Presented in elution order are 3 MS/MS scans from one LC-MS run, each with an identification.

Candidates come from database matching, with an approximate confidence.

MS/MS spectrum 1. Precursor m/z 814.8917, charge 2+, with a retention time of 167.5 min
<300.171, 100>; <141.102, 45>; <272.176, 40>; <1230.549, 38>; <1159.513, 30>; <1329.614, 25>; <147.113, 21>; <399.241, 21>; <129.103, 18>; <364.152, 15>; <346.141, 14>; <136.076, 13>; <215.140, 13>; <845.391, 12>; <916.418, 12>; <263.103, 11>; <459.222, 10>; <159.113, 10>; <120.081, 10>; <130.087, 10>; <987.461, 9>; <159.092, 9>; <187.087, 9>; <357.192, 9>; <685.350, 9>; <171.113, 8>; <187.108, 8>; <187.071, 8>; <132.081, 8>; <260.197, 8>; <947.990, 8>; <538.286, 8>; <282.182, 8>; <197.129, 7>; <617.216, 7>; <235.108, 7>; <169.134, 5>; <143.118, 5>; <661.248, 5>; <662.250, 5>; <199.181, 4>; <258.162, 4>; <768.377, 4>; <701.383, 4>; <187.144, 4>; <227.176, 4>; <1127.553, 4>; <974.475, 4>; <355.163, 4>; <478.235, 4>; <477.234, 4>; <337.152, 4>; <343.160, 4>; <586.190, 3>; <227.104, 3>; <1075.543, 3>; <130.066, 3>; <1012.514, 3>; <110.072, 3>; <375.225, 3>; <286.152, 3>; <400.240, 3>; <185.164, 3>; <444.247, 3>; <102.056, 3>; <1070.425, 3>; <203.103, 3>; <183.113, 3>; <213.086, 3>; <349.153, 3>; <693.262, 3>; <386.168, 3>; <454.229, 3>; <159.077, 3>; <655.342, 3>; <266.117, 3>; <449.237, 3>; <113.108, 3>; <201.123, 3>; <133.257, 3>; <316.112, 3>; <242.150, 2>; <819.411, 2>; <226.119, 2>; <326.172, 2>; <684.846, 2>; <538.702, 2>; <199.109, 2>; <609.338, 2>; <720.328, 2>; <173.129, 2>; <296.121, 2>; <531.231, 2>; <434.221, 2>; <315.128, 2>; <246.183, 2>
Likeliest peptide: IWVAGDAAC[+57.0215]FYDIK
Confidence: 99%
Next best: none in contention
Explained intensity: 55%; Source protein: Apoptosis-inducing factor 1, mitochondrial (AIFM1, O95831)
Marked peaks: {"300.171": "b2", "272.176": "a2", "1230.549": "y11", "1159.513": "y10", "1329.614": "y12", "147.113": "y1", "399.241": "b3", "129.103": "y1-18", "136.076": "immonium Y", "845.391": "y6", "916.418": "y7", "120.081": "immonium F", "130.087": "y1-17", "987.461": "y8", "159.092": "immonium W", "357.192": "WVA internal", "685.350": "y5", "171.113": "VA internal", "187.071": "DA internal", "260.197": "y2", "538.286": "y4", "143.118": "VA-28 internal", "343.160": "VAGD internal", "375.225": "y3", "159.077": "DA-28 internal", "315.128": "AGDA internal"}

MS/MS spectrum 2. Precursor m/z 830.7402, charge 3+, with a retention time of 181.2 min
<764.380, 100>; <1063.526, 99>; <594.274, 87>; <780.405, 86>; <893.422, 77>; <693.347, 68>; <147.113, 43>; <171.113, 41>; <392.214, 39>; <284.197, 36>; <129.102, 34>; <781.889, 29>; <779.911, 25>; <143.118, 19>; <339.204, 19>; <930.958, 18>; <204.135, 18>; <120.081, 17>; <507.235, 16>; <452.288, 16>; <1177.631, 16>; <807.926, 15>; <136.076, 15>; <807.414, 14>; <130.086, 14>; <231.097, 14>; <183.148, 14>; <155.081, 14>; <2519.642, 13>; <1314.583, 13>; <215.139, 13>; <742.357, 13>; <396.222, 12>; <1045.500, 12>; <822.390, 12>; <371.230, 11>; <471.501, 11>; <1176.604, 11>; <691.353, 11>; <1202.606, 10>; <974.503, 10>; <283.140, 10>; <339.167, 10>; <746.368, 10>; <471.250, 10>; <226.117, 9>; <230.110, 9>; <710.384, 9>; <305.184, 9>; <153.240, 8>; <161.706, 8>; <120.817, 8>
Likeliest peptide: GLLSVDC[+57.0215]SEAGPGALGLEAVSDSGTK
Confidence: 99%
Next best: none in contention
Explained intensity: 63%; Source protein: Filamin-B (FLNB, O75369)
Marked peaks: {"764.380": "y8", "1063.526": "y11", "594.274": "y6", "893.422": "y9", "693.347": "y7", "147.113": "y1", "171.113": "b2", "392.214": "y4", "284.197": "b3", "129.102": "y1-18", "143.118": "a2", "339.204": "PGAL internal", "507.235": "y5", "452.288": "b5-18", "130.086": "y1-17", "155.081": "GP internal", "396.222": "PGALG internal", "371.230": "b4", "1176.604": "y12", "283.140": "AGPG internal", "746.368": "y8-18", "226.117": "AGP internal", "305.184": "y3"}

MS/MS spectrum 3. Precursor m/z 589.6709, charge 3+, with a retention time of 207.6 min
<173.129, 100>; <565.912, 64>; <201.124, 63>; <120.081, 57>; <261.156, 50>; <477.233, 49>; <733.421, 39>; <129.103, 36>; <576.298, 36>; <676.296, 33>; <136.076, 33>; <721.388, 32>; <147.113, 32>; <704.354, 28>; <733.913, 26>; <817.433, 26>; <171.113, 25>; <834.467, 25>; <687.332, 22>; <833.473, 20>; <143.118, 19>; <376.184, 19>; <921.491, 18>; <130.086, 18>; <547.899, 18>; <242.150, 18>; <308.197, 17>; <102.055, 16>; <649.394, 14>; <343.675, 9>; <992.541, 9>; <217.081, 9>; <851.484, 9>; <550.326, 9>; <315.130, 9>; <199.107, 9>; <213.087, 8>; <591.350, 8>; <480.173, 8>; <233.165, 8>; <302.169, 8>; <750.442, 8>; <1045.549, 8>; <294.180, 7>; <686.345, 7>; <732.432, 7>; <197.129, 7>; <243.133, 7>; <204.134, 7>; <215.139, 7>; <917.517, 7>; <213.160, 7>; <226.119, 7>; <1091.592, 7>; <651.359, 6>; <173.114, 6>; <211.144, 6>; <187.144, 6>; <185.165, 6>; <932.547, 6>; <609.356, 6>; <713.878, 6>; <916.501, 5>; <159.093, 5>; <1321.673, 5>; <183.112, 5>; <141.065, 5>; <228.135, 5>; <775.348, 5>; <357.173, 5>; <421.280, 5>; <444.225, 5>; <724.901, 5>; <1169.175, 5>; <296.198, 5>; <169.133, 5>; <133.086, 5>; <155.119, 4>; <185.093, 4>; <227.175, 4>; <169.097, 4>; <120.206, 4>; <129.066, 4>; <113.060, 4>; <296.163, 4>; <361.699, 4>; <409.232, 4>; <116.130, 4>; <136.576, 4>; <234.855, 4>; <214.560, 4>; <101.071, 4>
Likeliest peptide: SLTPPLIEVLQVTDNK
Confidence: 99%
Next best: none in contention
Explained intensity: 60%; Source protein: Protein kintoun (DNAAF2, Q9NVR5)
Marked peaks: {"173.129": "a2", "201.124": "b2", "261.156": "y2", "477.233": "y4", "733.421": "y13^2+", "129.103": "y1-18", "576.298": "y5", "147.113": "y1", "704.354": "y6", "817.433": "y7", "171.113": "TP-28 internal", "687.332": "y6-17", "833.473": "b8-18", "376.184": "y3", "130.086": "y1-17", "242.150": "LQ internal", "308.197": "PPL internal", "102.055": "immonium E", "649.394": "PPLIEV internal", "343.675": "y6-18^2+", "217.081": "TD internal", "851.484": "b8", "550.326": "PPLIE internal", "199.107": "TP internal", "591.350": "b6-18", "302.169": "b3", "1045.549": "y9", "686.345": "y6-18", "197.129": "LT-18 internal", "243.133": "IE internal", "215.139": "LT internal", "213.160": "VL internal", "211.144": "PL internal", "187.144": "LT-28 internal", "185.165": "VL-28 internal", "932.547": "b9-18", "609.356": "b6", "916.501": "y8", "183.112": "b2-18", "228.135": "QV internal", "421.280": "PPLI internal", "724.901": "y13-17^2+", "227.175": "LI internal", "296.163": "TPP internal", "409.232": "y7^2+", "101.071": "immonium Q"}

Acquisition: Organism(s): Homo sapiens. The sample: material: colorectal tissue, microdissected cells (FFPE); clinical group: cancer. Fragmentation type: HCD.